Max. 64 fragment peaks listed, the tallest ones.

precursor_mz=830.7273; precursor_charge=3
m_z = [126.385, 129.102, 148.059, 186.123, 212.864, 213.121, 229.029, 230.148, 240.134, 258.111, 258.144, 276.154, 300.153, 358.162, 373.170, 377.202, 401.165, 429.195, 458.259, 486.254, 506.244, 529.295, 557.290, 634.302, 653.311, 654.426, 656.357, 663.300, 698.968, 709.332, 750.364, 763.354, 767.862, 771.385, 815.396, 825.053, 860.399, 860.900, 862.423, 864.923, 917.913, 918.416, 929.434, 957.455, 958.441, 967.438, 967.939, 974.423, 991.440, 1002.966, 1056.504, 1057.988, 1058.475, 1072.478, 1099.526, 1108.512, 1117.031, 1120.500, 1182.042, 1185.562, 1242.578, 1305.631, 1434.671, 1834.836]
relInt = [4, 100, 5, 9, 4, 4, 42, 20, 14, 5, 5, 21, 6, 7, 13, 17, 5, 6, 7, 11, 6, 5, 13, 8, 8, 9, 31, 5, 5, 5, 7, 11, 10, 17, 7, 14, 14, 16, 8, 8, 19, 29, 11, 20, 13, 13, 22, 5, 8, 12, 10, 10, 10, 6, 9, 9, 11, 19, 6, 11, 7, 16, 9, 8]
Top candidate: KEDIAVN[Deamidated]GEVEGKEEVEQETKE (confidence 0.99)
Modifications: deamidation on N7
Calculated mass: 2489.1657 Da
Share of listed intensity explained: 68%
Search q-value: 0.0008
Organism: Homo sapiens
Order not shown by the fragments: K1-E2, G8-E9
Peak identities: {"148.059": "y1+", "186.123": "int(GK)", "230.148": "a2+", "240.134": "b2-H2O+", "258.144": "b2+", "276.154": "y2+", "300.153": "int(DIA)", "358.162": "int(EDI)", "373.170": "b3+", "377.202": "y3+", "401.165": "int(VN[Deamidated]GE)", "429.195": "int(EDIA)", "458.259": "a4+", "486.254": "b4+", "506.244": "y4+", "529.295": "a5+", "557.290": "b5+", "634.302": "y5+", "653.311": "y11++", "656.357": "b6+", "750.364": "b14++", "763.354": "y6+", "771.385": "b7+", "825.053": "precursor-NH3+++", "860.399": "y15++", "860.900": "y15++ iso1", "862.423": "y7+", "917.913": "y16++", "918.416": "y16++ iso1", "957.455": "b9+", "958.441": "y17-H2O++", "967.438": "y17++", "967.939": "y17++ iso1", "974.423": "y8-NH3+", "991.440": "y8+", "1002.966": "y18++", "1056.504": "b10+", "1108.512": "y20-NH3++", "1117.031": "y20++", "1120.500": "y9+", "1185.562": "b11+", "1242.578": "b12+", "1305.631": "y11+", "1434.671": "y12+", "1834.836": "y16+"}

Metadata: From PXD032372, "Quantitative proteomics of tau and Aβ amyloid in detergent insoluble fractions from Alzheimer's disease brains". The sample originates from Homo sapiens. The sample: material: frontal cortex; clinical group: Alzheimer's disease. Digestion protease: Lys-N. Data were collected with HCD fragmentation on Orbitrap Eclipse.